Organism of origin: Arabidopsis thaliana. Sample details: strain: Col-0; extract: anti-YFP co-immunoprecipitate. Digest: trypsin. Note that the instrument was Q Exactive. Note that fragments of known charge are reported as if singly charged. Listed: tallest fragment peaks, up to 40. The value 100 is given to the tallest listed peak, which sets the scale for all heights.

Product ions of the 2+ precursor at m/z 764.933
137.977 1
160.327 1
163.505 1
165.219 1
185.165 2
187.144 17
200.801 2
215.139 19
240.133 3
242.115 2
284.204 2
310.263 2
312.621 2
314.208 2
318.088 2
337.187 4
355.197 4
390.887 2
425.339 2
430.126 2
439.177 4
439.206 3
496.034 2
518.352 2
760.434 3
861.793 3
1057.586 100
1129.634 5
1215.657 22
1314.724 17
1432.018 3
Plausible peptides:
  TIVSAPGLSIGSALDK - 0.60
Interpreted peaks: 1057.586 is y11, 1215.657 is y13, 215.139 is b2, 1314.724 is y14, 187.144 is a2, 355.197 is int. VSAP, 314.208 is b3